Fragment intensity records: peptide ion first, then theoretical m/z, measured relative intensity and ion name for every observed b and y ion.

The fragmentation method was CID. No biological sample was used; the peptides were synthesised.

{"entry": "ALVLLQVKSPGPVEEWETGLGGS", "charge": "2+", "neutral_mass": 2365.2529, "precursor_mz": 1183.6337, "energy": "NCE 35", "peak_mz": [390.198, 397.281, 491.246, 510.365, 602.377, 620.289, 638.424, 716.432, 737.492, 780.953, 806.368, 815.391, 864.926, 865.587, 928.955, 935.411, 938.514, 952.619, 985.497, 989.038, 1017.549, 1042.039, 1049.672, 1064.453, 1091.573, 1106.693, 1131.112, 1148.115, 1163.521, 1203.746, 1260.574, 1302.814, 1317.596, 1414.649, 1431.857, 1501.681, 1560.900, 1629.776, 1728.844, 1746.979, 1856.902, 1876.021, 1969.987, 1977.069], "rel_int": [2.21, 10.17, 15.84, 14.95, 3.03, 9.74, 23.62, 1.75, 68.85, 4.55, 15.76, 1.48, 4.10, 21.63, 6.32, 14.90, 7.54, 100.00, 20.91, 10.16, 10.10, 16.09, 7.41, 12.31, 12.20, 15.97, 15.95, 7.52, 1.13, 2.11, 11.79, 18.46, 11.67, 92.63, 13.78, 73.83, 19.32, 47.31, 23.88, 15.20, 10.35, 16.69, 1.83, 7.49], "annotation": ["y_5", "b_4", "y_6", "b_5", "b_12++", "y_7", "b_6", "b_14++", "b_7", "b_15++", "y_8", "y_16++", "y_17++", "b_8", "y_18++", "y_9", "b_17++", "b_9", "y_19++", "b_18++", "b_19++", "y_20++", "b_10", "y_10", "y_21++", "b_11", "b_22++", "y_22++", "y_11", "b_12", "y_12", "b_13", "y_13", "y_14", "b_14", "y_15", "b_15", "y_16", "y_17", "b_16", "y_18", "b_17", "y_19", "b_18"]}

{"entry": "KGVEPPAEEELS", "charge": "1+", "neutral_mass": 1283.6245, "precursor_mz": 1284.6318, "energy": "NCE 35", "peak_mz": [414.235, 477.219, 511.287, 606.262, 608.340, 677.299, 679.377, 774.352, 808.420, 871.404, 937.463, 1000.447, 1066.505, 1099.515, 1156.537, 1179.589], "rel_int": [0.47, 0.11, 0.74, 0.24, 0.51, 0.19, 2.55, 2.29, 8.75, 100.00, 7.70, 1.87, 14.23, 0.52, 3.78, 38.23], "annotation": ["b_4", "y_4", "b_5", "y_5", "b_6", "y_6", "b_7", "y_7", "b_8", "y_8", "b_9", "y_9", "b_10", "y_10", "y_11", "b_11"]}

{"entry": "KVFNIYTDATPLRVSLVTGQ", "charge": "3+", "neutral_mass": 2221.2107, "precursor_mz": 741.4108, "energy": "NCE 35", "peak_mz": [228.171, 245.145, 305.146, 375.239, 383.218, 404.214, 430.253, 489.282, 491.256, 517.298, 526.774, 535.322, 577.298, 602.366, 604.330, 621.364, 678.878, 682.366, 703.398, 729.402, 760.417, 765.429, 809.951, 810.933, 853.467, 859.500, 866.477, 867.475, 910.009, 924.497, 959.543, 972.584, 981.504, 1010.067, 1038.578, 1047.565, 1052.541, 1069.636, 1153.589, 1170.684, 1241.721, 1250.642, 1519.827], "rel_int": [0.06, 0.34, 4.17, 0.16, 0.66, 1.92, 0.22, 0.40, 0.24, 3.02, 6.94, 1.84, 7.97, 2.54, 2.12, 1.05, 2.61, 4.61, 3.66, 8.89, 5.56, 0.82, 9.28, 3.45, 19.45, 1.75, 1.64, 0.75, 27.05, 1.43, 100.00, 1.17, 4.10, 35.33, 33.06, 1.72, 4.81, 1.55, 3.51, 0.47, 0.72, 0.08, 0.11], "annotation": ["b_2", "b_4++", "y_3", "b_3", "b_6++", "y_4", "y_8++", "b_4", "b_8++", "y_5", "b_9++", "y_10++", "b_10++", "b_5", "y_6", "y_12++", "y_13++", "b_12++", "y_7", "y_14++", "b_13++", "b_6", "b_14++", "y_15++", "b_15++", "y_8", "b_7", "y_16++", "b_16++", "y_17++", "b_17++", "y_9", "b_8", "b_18++", "b_19++", "y_19++", "b_9", "y_10", "b_10", "y_11", "y_12", "b_11", "b_13"]}

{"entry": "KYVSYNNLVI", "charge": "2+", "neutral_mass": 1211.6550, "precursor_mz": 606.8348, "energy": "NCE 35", "peak_mz": [231.170, 292.166, 321.168, 344.254, 378.190, 391.234, 435.211, 458.297, 478.266, 491.753, 541.287, 572.340, 641.329, 735.404, 755.372, 822.436, 869.415, 921.504, 982.499, 1081.568, 1084.567], "rel_int": [5.25, 0.51, 0.23, 0.57, 0.45, 7.64, 3.33, 6.96, 3.41, 28.39, 100.00, 2.16, 2.68, 0.75, 1.28, 5.50, 2.25, 1.27, 28.91, 19.42, 0.53], "annotation": ["y_2", "b_2", "b_5++", "y_3", "b_6++", "b_3", "b_7++", "y_4", "b_4", "b_8++", "b_9++", "y_5", "b_5", "y_6", "b_6", "y_7", "b_7", "y_8", "b_8", "b_9", "y_9"]}

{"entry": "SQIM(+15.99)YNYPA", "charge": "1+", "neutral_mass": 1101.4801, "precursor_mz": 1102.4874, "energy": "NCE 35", "peak_mz": [329.182, 350.171, 464.214, 476.217, 627.277, 639.281, 753.324, 774.313, 887.397, 916.387, 1013.440, 1015.455], "rel_int": [0.19, 0.16, 0.14, 1.91, 1.15, 4.85, 8.11, 2.49, 1.56, 100.00, 4.18, 0.06], "annotation": ["b_3", "y_3", "y_4", "b_4", "y_5", "b_5", "b_6", "y_6", "y_7", "b_7", "b_8", "y_8"]}

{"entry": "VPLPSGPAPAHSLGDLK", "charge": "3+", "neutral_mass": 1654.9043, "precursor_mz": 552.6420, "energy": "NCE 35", "peak_mz": [188.116, 197.128, 260.197, 273.168, 310.213, 375.224, 385.214, 407.265, 432.245, 469.259, 494.297, 504.777, 512.782, 545.329, 556.298, 581.814, 612.840, 625.330, 632.361, 641.351, 673.857, 698.865, 719.409, 730.399, 755.407, 769.420, 778.925, 816.461, 840.457, 887.499, 937.510, 1008.547, 1024.557, 1105.600, 1162.621, 1224.674, 1249.654, 1281.695, 1346.706, 1396.722], "rel_int": [0.02, 4.68, 7.00, 0.30, 6.79, 0.36, 2.87, 1.06, 1.74, 5.27, 2.50, 1.11, 4.62, 2.28, 0.29, 4.93, 0.94, 5.20, 7.22, 0.91, 100.00, 30.13, 4.24, 24.60, 3.10, 2.59, 8.48, 0.20, 1.14, 3.47, 2.36, 0.16, 0.14, 0.30, 0.19, 0.03, 0.06, 0.03, 0.13, 0.03], "annotation": ["y_3++", "b_2", "y_2", "y_5++", "b_3", "y_3", "y_7++", "b_4", "y_4", "y_9++", "b_5", "y_10++", "b_11++", "y_5", "b_12++", "y_12++", "b_13++", "y_13++", "y_6", "b_14++", "y_14++", "b_15++", "b_8", "y_15++", "b_16++", "y_7", "y_16++", "b_9", "y_8", "b_10", "y_9", "y_10", "b_11", "y_11", "y_12", "b_13", "y_13", "b_14", "y_14", "b_15"]}

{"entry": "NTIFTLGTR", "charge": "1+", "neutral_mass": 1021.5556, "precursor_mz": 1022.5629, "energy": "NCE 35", "peak_mz": [329.182, 333.188, 446.272, 476.250, 547.320, 577.298, 690.382, 694.388, 747.404, 807.472, 848.451, 908.520], "rel_int": [48.63, 31.20, 100.00, 29.64, 70.70, 49.15, 29.64, 83.01, 20.37, 85.99, 22.19, 53.27], "annotation": ["b_3", "y_3", "y_4", "b_4", "y_5", "b_5", "b_6", "y_6", "b_7", "y_7", "b_8", "y_8"]}

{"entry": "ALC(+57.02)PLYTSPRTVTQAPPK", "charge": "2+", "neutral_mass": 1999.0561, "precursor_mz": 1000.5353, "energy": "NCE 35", "peak_mz": [341.218, 345.159, 412.255, 442.212, 499.293, 540.314, 555.296, 580.300, 591.336, 630.824, 641.362, 680.358, 718.359, 723.391, 730.882, 740.430, 794.911, 819.407, 828.459, 830.430, 841.478, 878.956, 906.439, 927.483, 997.579, 1094.632, 1159.593, 1181.664, 1260.641, 1282.711, 1359.709, 1445.775, 1460.757, 1558.859, 1588.815, 1655.911, 1659.852, 1756.905, 1815.942, 1853.958], "rel_int": [32.67, 3.18, 9.59, 0.84, 0.29, 2.81, 5.17, 0.48, 0.44, 1.22, 6.55, 1.74, 4.77, 3.31, 2.06, 3.24, 2.52, 4.26, 65.97, 5.83, 6.33, 4.26, 4.05, 3.85, 0.17, 20.56, 1.55, 14.00, 1.82, 25.61, 8.75, 11.79, 3.49, 2.01, 16.58, 13.61, 100.00, 0.30, 0.54, 0.63], "annotation": ["y_3", "b_3", "y_4", "b_4", "y_9++", "y_5", "b_5", "b_10++", "y_11++", "b_11++", "y_6", "b_12++", "b_6", "y_13++", "b_13++", "y_7", "b_14++", "b_7", "y_15++", "b_15++", "y_8", "b_16++", "b_8", "b_17++", "y_9", "y_10", "b_10", "y_11", "b_11", "y_12", "b_12", "y_13", "b_13", "y_14", "b_14", "y_15", "b_15", "b_16", "y_16", "b_17"]}

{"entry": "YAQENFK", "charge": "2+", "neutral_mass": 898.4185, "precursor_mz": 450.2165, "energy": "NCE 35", "peak_mz": [147.113, 235.108, 294.181, 333.166, 363.166, 368.685, 408.224, 492.209, 537.267, 606.252, 665.325, 736.362, 753.320], "rel_int": [1.55, 36.30, 3.26, 11.72, 6.71, 1.15, 6.03, 1.83, 24.39, 1.20, 100.00, 19.38, 2.16], "annotation": ["y_1", "b_2", "y_2", "y_5++", "b_3", "y_6++", "y_3", "b_4", "y_4", "b_5", "y_5", "y_6", "b_6"]}

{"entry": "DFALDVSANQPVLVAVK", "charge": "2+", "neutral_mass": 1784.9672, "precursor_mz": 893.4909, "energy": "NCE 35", "peak_mz": [263.103, 317.218, 334.140, 416.287, 427.279, 447.224, 484.300, 529.371, 562.251, 563.335, 612.869, 628.439, 661.319, 670.383, 725.492, 726.925, 748.351, 762.443, 819.388, 853.551, 933.431, 967.594, 1038.631, 1061.490, 1125.663, 1158.543, 1224.731, 1257.611, 1339.758, 1370.695, 1452.842, 1469.763, 1523.879, 1540.801, 1639.869, 1670.948], "rel_int": [2.88, 27.47, 13.84, 15.34, 0.16, 12.05, 0.75, 13.83, 17.47, 5.50, 3.73, 1.48, 42.07, 4.93, 48.51, 32.62, 52.44, 19.36, 36.38, 36.40, 14.31, 56.30, 87.94, 29.61, 100.00, 0.53, 33.79, 8.53, 35.33, 15.55, 14.59, 44.19, 2.53, 9.05, 8.91, 0.14], "annotation": ["b_2", "y_3", "b_3", "y_4", "y_8++", "b_4", "y_9++", "y_5", "b_5", "y_11++", "y_12++", "y_6", "b_6", "y_13++", "y_7", "y_14++", "b_7", "y_15++", "b_8", "y_8", "b_9", "y_9", "y_10", "b_10", "y_11", "b_11", "y_12", "b_12", "y_13", "b_13", "y_14", "b_14", "y_15", "b_15", "b_16", "y_16"]}

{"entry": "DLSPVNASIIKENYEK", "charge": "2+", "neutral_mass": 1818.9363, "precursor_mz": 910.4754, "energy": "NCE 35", "peak_mz": [276.155, 316.150, 413.203, 439.219, 512.271, 553.262, 597.822, 626.314, 634.348, 654.843, 682.304, 697.352, 704.378, 752.904, 772.901, 784.384, 796.420, 810.399, 837.423, 852.962, 897.468, 923.483, 1010.552, 1036.567, 1123.599, 1138.647, 1194.636, 1267.689, 1308.679, 1381.732, 1407.748, 1504.801, 1544.796, 1591.833, 1673.838], "rel_int": [0.93, 1.08, 0.55, 2.84, 1.58, 8.47, 1.25, 0.49, 0.97, 5.58, 12.32, 5.53, 1.83, 100.00, 0.66, 2.22, 44.46, 21.69, 2.25, 46.78, 2.52, 18.70, 3.98, 8.01, 26.37, 0.46, 11.74, 5.28, 14.11, 1.85, 2.42, 7.81, 1.54, 1.19, 3.25], "annotation": ["y_2", "b_3", "b_4", "y_3", "b_5", "y_4", "y_10++", "b_6", "b_12++", "y_11++", "y_5", "b_7", "y_12++", "y_13++", "b_14++", "b_8", "y_14++", "y_6", "b_15++", "y_15++", "b_9", "y_7", "b_10", "y_8", "y_9", "b_11", "y_10", "b_12", "y_11", "b_13", "y_12", "y_13", "b_14", "y_14", "b_15"]}

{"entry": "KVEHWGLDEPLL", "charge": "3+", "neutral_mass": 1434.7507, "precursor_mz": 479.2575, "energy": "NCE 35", "peak_mz": [179.110, 228.171, 245.186, 342.239, 357.213, 369.190, 425.732, 483.246, 494.272, 540.280, 547.767, 586.308, 596.293, 604.801, 652.835, 680.352, 699.392, 737.373, 756.414, 850.457, 942.493, 965.484, 1094.526], "rel_int": [0.01, 0.17, 1.24, 0.94, 0.30, 0.13, 0.09, 0.11, 0.09, 0.03, 2.91, 0.11, 5.87, 0.07, 100.00, 0.05, 0.08, 0.01, 0.22, 0.03, 0.01, 0.09, 0.03], "annotation": ["b_3++", "b_2", "y_2", "y_3", "b_3", "b_6++", "b_7++", "b_8++", "b_4", "y_9++", "b_9++", "y_5", "b_10++", "y_10++", "b_11++", "b_5", "y_6", "b_6", "y_7", "b_7", "y_8", "b_8", "b_9"]}